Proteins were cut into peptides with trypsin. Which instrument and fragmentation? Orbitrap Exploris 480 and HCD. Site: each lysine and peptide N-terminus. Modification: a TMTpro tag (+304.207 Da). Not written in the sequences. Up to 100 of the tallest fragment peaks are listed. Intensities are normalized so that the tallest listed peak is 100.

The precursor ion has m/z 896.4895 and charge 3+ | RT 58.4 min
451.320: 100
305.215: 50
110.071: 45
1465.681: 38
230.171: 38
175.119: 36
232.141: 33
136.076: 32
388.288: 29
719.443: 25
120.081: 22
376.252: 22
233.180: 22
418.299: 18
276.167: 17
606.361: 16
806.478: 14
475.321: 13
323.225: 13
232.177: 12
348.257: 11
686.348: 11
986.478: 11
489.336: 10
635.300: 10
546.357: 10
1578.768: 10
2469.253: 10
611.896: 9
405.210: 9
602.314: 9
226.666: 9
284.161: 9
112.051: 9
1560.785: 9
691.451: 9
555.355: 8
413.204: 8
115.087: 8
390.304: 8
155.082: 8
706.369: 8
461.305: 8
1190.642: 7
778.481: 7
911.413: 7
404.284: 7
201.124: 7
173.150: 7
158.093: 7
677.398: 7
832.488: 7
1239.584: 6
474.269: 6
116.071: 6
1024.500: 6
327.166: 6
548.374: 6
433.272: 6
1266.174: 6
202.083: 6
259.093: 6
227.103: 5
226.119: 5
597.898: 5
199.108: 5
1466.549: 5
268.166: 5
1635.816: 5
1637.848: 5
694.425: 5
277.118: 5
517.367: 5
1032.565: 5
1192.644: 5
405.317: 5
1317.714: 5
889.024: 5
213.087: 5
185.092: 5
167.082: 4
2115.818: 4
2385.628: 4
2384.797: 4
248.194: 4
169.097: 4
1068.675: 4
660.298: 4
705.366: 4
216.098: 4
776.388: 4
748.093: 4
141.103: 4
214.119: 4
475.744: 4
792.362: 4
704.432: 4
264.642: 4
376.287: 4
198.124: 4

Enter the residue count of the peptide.
It contains 18 residues.

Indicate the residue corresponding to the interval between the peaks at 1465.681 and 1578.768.
The interval measures 113.087 and matches leucine or isoleucine (L/I), residue mass 113.084.

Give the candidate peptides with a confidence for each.
#1 ALGMKLPETNLFETEETR	99%

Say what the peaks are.
  175.119 y1
  276.167 y2
  405.210 y3
  635.300 y5
  911.413 y7
  1024.500 y8
  1239.584 y10
  1465.681 y12
  1578.768 y13
  376.252 b1
  489.336 b2
  546.357 b3
  677.398 b4
  555.355 b5++
  611.896 b6++
  832.488 b10++
  889.024 b11++
  158.093 y1-NH3
  348.257 a1
  120.081 imm F
  305.215 tag ion

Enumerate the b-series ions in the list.
b1, b2, b3, b4, b5, b6, b10 and b11.

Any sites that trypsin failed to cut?
Missed sites: 1, after K5.